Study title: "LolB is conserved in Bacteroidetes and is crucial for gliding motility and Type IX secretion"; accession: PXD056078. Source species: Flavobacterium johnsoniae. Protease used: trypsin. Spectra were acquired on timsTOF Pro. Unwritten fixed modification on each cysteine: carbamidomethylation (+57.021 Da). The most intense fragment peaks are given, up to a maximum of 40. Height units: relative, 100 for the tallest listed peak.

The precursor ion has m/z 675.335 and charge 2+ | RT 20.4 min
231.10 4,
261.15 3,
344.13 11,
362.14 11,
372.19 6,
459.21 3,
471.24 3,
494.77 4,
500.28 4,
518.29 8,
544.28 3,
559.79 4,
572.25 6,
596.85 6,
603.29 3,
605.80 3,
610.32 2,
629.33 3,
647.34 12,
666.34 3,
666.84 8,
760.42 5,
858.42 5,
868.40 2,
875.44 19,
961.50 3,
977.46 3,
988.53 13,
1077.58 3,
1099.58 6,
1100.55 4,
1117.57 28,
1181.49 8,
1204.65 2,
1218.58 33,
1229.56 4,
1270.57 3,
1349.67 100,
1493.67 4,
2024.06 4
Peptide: MTEIDIEKENK
Confidence: almost certain, 99%
Modified residues: none | Theoretical neutral mass: 1348.6544 Da | Backbone bonds with an ion: 7 of 10 | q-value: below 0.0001 | From protein: GTP pyrophosphokinase (SAMN05444388_10639, A0A1M5PTW2) | Protein's organism: Flavobacterium johnsoniae | Observed mass: 1348.655 Da
Peak identities: {"int. TE": 231.10, "y2+": 261.15, "b3-H2O+": 344.13, "b3+": 362.14, "y3-H2O+": 372.19, "int. TEID": 459.21, "y8++": 494.77, "y4-H2O+": 500.28, "y4+": 518.29, "b5-H2O+": 572.25, "y5-H2O+": 629.33, "y5+": 647.34, "precursor-H2O++": 666.34, "y6+": 760.42, "y7-NH3+": 858.42, "y7+": 875.44, "y8+": 988.53, "y9-NH3+": 1100.55, "y9+": 1117.57, "precursor+": 1349.67}